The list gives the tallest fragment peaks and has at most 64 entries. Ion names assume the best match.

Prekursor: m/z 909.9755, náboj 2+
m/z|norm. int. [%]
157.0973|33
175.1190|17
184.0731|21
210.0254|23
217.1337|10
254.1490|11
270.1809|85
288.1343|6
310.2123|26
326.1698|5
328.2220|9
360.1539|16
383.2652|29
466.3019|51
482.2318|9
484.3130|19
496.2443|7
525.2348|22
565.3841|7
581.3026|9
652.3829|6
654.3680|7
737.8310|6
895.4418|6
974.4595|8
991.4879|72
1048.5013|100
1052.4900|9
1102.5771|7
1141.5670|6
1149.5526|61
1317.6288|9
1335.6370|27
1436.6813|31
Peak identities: [(157.0973, "b1"), (175.1190, "y1"), (270.1809, "b2"), (288.1343, "int TW"), (310.2123, "int IIT-H2O"), (328.2220, "int IIT"), (383.2652, "b3"), (466.3019, "b4-H2O"), (482.2318, "y4"), (484.3130, "b4"), (496.2443, "y9 2+"), (581.3026, "y5"), (652.3829, "b5-H2O"), (974.4595, "y9-NH3"), (991.4879, "y9"), (1048.5013, "y10"), (1149.5526, "y11"), (1317.6288, "y12-H2O"), (1335.6370, "y12"), (1436.6813, "y13")]
Proposed sequence: (carb)-IIITWTGPPSEVSGYR
Confidence: fairly high, 90%
PTMs: carbamylation on the N-terminus; Elemental formula: C83H127N21O25; Precursor mass error: +2.9 ppm; Share of listed intensity explained: 80%; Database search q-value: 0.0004

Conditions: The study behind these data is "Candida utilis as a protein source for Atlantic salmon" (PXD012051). Species of origin: Salmo salar. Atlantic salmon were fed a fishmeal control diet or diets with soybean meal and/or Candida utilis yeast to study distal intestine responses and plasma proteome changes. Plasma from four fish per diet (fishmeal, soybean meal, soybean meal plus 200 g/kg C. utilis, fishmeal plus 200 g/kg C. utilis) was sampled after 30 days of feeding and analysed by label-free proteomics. The sample: material: blood plasma. Enzyme used for proteolysis: trypsin. MS used: Q Exactive.